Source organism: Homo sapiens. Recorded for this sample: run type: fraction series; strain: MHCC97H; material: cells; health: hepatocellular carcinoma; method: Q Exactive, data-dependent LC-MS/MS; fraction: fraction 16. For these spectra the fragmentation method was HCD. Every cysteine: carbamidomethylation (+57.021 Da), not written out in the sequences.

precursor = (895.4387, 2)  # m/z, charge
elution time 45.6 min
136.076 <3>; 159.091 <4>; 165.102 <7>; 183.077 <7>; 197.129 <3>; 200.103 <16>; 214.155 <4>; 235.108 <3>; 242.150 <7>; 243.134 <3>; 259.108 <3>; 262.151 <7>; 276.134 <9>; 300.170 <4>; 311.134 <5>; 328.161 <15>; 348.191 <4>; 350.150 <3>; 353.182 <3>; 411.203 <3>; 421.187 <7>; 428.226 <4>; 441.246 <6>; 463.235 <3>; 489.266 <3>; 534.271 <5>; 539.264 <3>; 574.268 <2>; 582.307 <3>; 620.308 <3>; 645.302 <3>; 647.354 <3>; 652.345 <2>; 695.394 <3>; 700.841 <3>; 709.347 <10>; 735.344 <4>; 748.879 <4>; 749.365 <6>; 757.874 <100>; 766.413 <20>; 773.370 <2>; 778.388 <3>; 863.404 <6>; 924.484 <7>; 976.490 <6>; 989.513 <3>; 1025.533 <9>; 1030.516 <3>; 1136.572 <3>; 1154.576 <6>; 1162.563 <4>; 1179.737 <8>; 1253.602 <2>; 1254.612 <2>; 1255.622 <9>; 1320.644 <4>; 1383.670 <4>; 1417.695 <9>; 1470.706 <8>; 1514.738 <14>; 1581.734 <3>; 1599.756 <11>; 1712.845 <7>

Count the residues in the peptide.
Its length is 15 residues.

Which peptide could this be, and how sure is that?
1. FQPPGTWIQCALESR	99%

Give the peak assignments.
159.09: imm W
214.16: IQ-CO internal
242.15: IQ internal
243.13: LE internal
259.11: b2-NH3
262.15: y2
276.13: b2
300.17: WI internal
353.18: PPGT internal
428.23: WIQ internal
539.26: PPGTW internal
652.35: PPGTWI internal
700.84: y12-NH3^2
709.35: y12^2
735.34: y6
749.37: y13-NH3^2
757.87: y13^2
863.40: y7
976.49: y8
1162.56: y9
1320.64: y11
1417.70: y12
1514.74: y13

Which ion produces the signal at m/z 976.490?
Peak at m/z 976.490, assigned y8: the last 8 residues (IQCALESR), charge 1+.

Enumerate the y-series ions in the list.
y2, y6, y7, y8, y9, y11, y12 and y13.

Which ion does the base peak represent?
The ion y13^2 accounts for m/z 757.874: the last 13 residues (PPGTWIQCALESR), charge 2+.

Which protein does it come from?
60S ribosomal export protein NMD3 (NMD3, Q96D46), residues 62 to 76.